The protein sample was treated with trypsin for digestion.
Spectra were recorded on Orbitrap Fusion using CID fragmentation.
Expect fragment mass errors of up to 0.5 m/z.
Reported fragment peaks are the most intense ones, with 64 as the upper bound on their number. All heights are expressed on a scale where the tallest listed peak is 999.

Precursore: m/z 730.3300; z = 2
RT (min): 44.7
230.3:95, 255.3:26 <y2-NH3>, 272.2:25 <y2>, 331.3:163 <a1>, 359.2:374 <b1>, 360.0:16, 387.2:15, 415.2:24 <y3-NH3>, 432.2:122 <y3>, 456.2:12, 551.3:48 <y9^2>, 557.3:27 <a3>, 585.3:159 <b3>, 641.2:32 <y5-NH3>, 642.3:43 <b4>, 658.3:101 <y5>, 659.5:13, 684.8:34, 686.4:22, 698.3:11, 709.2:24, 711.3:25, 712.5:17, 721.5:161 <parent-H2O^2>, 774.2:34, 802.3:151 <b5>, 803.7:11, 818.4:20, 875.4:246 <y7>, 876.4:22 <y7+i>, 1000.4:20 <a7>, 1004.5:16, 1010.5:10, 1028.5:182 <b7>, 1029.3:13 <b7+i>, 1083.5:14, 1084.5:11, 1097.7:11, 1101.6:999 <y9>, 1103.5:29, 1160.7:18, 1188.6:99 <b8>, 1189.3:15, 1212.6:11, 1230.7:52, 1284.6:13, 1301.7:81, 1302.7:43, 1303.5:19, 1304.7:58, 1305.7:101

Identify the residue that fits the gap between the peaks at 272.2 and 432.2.
With a residue mass of 160.0, cysteine (C) with carbamidomethylation matches the gap of 160.0.

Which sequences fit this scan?
[TMT6plex]-EPEGC[Carbamidomethyl]PEC[Carbamidomethyl]PR, probability 99%